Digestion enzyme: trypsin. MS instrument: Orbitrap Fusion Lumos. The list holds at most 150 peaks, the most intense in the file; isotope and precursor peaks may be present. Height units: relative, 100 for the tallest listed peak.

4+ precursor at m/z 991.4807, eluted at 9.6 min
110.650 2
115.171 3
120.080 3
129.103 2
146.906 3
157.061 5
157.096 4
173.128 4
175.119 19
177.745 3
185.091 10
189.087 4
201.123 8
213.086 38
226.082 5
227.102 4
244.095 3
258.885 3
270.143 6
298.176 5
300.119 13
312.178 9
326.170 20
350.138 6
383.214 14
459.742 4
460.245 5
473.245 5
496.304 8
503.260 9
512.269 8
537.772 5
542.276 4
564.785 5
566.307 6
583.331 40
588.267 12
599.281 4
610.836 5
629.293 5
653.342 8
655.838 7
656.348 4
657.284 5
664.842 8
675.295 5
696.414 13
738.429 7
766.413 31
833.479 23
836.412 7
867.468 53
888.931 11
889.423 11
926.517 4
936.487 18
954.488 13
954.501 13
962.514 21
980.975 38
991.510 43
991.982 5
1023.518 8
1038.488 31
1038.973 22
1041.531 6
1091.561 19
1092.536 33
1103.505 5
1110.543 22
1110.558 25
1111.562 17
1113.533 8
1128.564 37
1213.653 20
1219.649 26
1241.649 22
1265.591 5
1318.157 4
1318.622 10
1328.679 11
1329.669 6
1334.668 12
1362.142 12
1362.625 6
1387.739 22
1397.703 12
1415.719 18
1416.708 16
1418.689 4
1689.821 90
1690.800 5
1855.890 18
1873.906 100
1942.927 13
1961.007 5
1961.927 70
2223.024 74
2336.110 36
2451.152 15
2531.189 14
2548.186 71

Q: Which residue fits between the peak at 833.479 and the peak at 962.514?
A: The interval measures 129.035 and matches glutamate (E), residue mass 129.043.

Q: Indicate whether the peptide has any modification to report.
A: None to report.

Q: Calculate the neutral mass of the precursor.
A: The m/z less the proton mass (1.00728), all multiplied by 4, is 3961.894 Da.

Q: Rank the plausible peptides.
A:
1. RPPSQSLTSSSLSSPDIFDSPSPEEDKEEHISLAHR [very strong, 99%]

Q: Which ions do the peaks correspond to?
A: 175.12 [y1], 312.18 [y2], 383.21 [y3], 496.30 [y4], 583.33 [y5], 696.41 [y6], 833.48 [y7], 962.51 [y8], 1091.56 [y9], 1219.65 [y10], 1334.67 [y11], 1689.82 [y14], 888.93 [y15²⁺], 1873.91 [y16], 980.98 [y17²⁺], 1038.49 [y18²⁺], 2223.02 [y19], 2336.11 [y20], 2451.15 [y21], 2548.19 [y22], 566.31 [b5], 653.34 [b6], 766.41 [b7], 867.47 [b8], 954.50 [b9], 1041.53 [b10], 1128.56 [b11], 564.79 [b11²⁺], 1241.65 [b12], 1328.68 [b13], 664.84 [b13²⁺], 1415.72 [b14], 1690.80 [b31²⁺], 473.25 [y8-NH3²⁺], 537.77 [y9-NH3²⁺], 836.41 [y14-H2O²⁺], 1855.89 [y16-H2O], 1942.93 [y17-H2O], 1103.51 [y19-NH3²⁺], 2531.19 [y22-NH3], 1265.59 [y22-H2O²⁺], 936.49 [b9-H2O], 1023.52 [b10-H2O], 512.27 [b10-H2O²⁺], 1110.56 [b11-H2O], 655.84 [b13-H2O²⁺], 1397.70 [b14-H2O], 738.43 [a7], 1213.65 [a12], 157.10 [internal PS-CO], 173.13 [internal SL-CO], 185.09 [internal PS], 189.09 [internal TS], 201.12 [internal SL], 213.09 [internal PD], 227.10 [internal PE], 300.12 [internal SPD], 326.17 [internal PDI], 588.27 [internal PDIFD], 675.30 [internal PDIFDS], 120.08 [immonium F], 1111.56 [b11-H2O iso1]

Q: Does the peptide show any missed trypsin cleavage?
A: The missed-cleavage count is 1, with no cut after K27.

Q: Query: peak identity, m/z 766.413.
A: At m/z 766.413 the ion is b7, which denotes the first 7 residues (RPPSQSL), charge 1+.